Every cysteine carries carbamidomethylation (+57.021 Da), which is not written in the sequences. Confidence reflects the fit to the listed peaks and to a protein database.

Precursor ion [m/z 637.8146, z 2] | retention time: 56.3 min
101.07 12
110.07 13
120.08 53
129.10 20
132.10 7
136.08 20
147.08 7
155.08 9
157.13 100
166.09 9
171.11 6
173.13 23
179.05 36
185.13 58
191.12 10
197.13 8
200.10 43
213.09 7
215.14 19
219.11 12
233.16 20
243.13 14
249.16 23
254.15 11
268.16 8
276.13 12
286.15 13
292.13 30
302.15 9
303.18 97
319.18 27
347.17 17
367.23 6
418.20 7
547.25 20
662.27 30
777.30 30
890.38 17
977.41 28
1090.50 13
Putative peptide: AILSLDDEDQR (0.99)
Molecular formula: C52H87N15O22 | Theoretical neutral mass: 1273.6150 Da | Precursor error: -0.3 ppm | Share of listed intensity explained: 48% | Bond coverage: 8 of 10 | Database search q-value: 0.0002 | Source protein: eIF-2-alpha kinase activator GCN1 (GCN1, P33892) | Protein positions: 2147-2157 | Organism: Saccharomyces cerevisiae
Marked peaks:
157.13,a2
303.18,y2
185.13,b2
777.30,y6
662.27,y5
977.41,y8
547.25,y4
890.38,y7
286.15,y2-NH3
1090.50,y9
101.07,immonium Q
418.20,y3
367.23,b4-H2O

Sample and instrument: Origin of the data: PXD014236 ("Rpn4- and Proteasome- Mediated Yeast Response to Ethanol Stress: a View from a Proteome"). Biological source: Saccharomyces cerevisiae. Cells lysed by sonication in ProteaseMAX, reduced, alkylated, trypsin digested, desalted on Oasis HLB. Nano LC C18 (120 min gradient) on Q Exactive HF, DDA top 15. Experimental condition: medium: YPD. Peptides were produced with trypsin as the protease. The mass spectrometer was Q Exactive HF.